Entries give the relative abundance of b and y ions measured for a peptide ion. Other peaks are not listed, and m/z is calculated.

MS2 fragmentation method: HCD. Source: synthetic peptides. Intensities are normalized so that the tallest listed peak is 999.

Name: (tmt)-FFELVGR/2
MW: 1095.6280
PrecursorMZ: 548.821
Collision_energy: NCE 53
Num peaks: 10
175.12 779 y(1)
232.14 250 y(2)
331.21 130 y(3)
377.24 999 b(1)
444.29 230 y(4)
524.31 709 b(2)
573.34 40 y(5)
653.35 809 b(3)
720.40 70 y(6)
766.43 50 b(4)

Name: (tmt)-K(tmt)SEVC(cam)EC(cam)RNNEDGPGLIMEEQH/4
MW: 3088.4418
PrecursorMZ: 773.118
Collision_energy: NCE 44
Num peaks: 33
156.08 999 y(1)
284.14 30 y(2)
294.22 30 b(1)²⁺
337.73 20 b(2)²⁺
402.26 140 b(3)²⁺
413.18 30 y(3)
451.79 50 b(4)²⁺
503.26 10 b(8)³⁺
531.80 50 b(5)²⁺
542.22 20 y(4)
579.29 20 b(10)³⁺
587.43 60 b(1)
596.33 60 b(6)²⁺
622.31 40 b(11)³⁺
660.65 290 b(12)³⁺
673.26 30 y(5)
674.46 10 b(2)
676.34 30 b(7)²⁺
679.66 180 b(13)³⁺
712.01 80 b(14)³⁺
731.01 360 b(15)³⁺
754.39 20 b(8)²⁺
768.71 30 b(16)³⁺
811.41 20 b(9)²⁺
868.43 20 b(10)²⁺
902.57 20 b(4)
932.96 40 b(11)²⁺
990.47 270 b(12)²⁺
1018.98 150 b(13)²⁺
1067.51 20 b(14)²⁺
1096.02 180 b(15)²⁺
1152.56 50 b(16)²⁺
1191.64 20 b(6)

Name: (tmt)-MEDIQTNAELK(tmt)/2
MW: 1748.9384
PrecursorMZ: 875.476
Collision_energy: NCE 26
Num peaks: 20
361.21 796 b(1)
376.28 898 y(1)
489.36 362 y(2)
490.25 232 b(2)
605.28 999 b(3)
618.40 174 y(3)
689.44 362 y(4)
718.36 232 b(4)
803.48 232 y(5)
846.42 261 b(5)
904.53 290 y(6)
947.47 116 b(6)
1032.59 290 y(7)
1061.51 145 b(7)
1132.55 159 b(8)
1145.67 767 y(8)
1260.70 101 y(9)
1261.59 275 b(9)
1374.68 232 b(10)
1389.74 232 y(10)

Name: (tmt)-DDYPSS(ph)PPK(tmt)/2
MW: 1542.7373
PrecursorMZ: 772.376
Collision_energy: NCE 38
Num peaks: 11
345.20 170 b(1)
376.28 679 y(1)
460.22 999 b(2)
461.24 90 y(6)²⁺
473.33 310 y(2)
570.38 879 y(3)
623.29 500 b(3)
720.34 100 b(4)
737.38 10 y(4)
807.37 50 b(5)
921.46 10 y(6)

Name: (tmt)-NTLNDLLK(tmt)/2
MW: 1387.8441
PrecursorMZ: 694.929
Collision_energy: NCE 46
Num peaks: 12
344.21 839 b(1)
376.28 739 y(1)
445.26 639 b(2)
489.36 330 y(2)
558.34 200 b(3)
602.44 260 y(3)
672.39 150 b(4)
717.47 100 y(4)
787.41 999 b(5)
831.51 80 y(5)
900.50 90 b(6)
1013.58 30 b(7)